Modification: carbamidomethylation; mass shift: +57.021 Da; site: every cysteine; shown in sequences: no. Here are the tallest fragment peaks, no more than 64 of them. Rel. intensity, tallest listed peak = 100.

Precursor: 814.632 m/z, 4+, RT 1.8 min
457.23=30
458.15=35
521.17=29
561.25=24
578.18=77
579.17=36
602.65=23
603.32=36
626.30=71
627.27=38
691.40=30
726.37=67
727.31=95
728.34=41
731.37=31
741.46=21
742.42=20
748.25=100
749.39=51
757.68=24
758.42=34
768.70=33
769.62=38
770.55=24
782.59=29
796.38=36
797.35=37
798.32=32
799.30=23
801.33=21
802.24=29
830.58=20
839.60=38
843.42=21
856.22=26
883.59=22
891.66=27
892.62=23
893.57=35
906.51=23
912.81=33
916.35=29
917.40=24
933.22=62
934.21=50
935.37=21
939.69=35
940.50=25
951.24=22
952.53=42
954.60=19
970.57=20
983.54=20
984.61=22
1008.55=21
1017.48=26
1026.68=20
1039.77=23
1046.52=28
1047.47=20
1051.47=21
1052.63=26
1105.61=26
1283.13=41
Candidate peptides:
1. AAGEQ[Deamidated]PATPQVTAEDASASLAELLNAGLGGSDNE (confidence 50%)
2. AAGEQPATPQ[Deamidated]VTAEDASASLAELLNAGLGGSDNE (confidence 25%)
The doubt is over which residue is modified.
Neutral mass: 3254.499 Da
Labelled peaks for the leading candidate:
mz,ion
458.15,b5
521.17,y5
578.18,y6
579.17,y6 iso1
626.30,b7
627.27,b7 iso1
691.40,y7
727.31,b8
728.34,b8 iso1
748.25,y8
749.39,y8 iso1
801.33,y9-H2O
883.59,b19-H2O 2+
916.35,y10-NH3
984.61,b21 2+
1046.52,y11
1047.47,y11 iso1
1051.47,b11
1105.61,b23 2+
1283.13,b27 2+

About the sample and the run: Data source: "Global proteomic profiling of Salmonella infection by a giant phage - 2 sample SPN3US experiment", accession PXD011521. enzyme=trypsin. Recorded on LTQ Orbitrap Velos. MS2 resolution: low (0.5 m/z tolerance).